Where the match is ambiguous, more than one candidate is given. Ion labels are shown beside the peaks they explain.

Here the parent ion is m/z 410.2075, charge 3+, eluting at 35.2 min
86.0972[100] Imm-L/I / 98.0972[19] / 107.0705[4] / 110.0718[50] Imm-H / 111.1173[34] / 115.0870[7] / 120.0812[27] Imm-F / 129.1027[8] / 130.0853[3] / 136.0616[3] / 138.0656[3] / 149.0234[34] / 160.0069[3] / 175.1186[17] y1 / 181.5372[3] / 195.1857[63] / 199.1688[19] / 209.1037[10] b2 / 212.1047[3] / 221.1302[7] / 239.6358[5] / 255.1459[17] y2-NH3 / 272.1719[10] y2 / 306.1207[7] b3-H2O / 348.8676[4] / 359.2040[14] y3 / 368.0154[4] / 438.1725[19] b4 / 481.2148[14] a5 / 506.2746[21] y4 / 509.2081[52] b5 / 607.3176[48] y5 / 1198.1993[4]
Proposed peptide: HADNALTFSPR
Match confidence: almost certain
PTMs: none
Formula: C53H81N17O17
Share of listed intensity explained: 64%
Bonds covered: 8 of 10
Observed mass: 1227.601 Da
Order taken from the database: H1-A2, D3-N4

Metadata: Digestion enzyme: trypsin.